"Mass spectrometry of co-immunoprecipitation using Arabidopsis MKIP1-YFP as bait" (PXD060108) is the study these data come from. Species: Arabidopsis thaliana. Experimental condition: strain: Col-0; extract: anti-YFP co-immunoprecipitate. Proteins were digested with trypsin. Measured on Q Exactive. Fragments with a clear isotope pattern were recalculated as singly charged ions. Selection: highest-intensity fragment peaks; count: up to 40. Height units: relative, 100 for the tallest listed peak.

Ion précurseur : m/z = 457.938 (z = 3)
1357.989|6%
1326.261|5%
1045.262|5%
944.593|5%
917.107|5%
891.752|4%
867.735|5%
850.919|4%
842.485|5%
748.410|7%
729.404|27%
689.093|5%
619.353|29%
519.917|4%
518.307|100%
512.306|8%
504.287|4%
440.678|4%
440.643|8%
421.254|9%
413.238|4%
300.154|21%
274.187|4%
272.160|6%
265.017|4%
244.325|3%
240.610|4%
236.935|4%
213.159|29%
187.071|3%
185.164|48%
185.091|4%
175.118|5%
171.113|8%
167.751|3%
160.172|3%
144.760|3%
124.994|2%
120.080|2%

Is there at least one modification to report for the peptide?
Modifications to report: none.

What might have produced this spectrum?
LVLGELQTPFVR [0.99]

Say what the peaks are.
{"imm. F": 120.080, "LG internal": 171.113, "y1": 175.118, "a2": 185.164, "GE internal": 187.071, "b2": 213.159, "y2": 274.187, "LGE internal": 300.154, "LGEL internal": 413.238, "y3": 421.254, "b5": 512.306, "y4": 518.307, "y5": 619.353, "y6-H2O": 729.404, "y7-H2O": 842.485}

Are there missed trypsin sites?
Missed sites: 0.

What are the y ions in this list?
y1, y2, y3, y4 and y5.

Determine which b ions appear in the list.
b2 and b5.

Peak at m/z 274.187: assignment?
m/z 274.187 = y2; the last 2 residues (VR), charge 1+.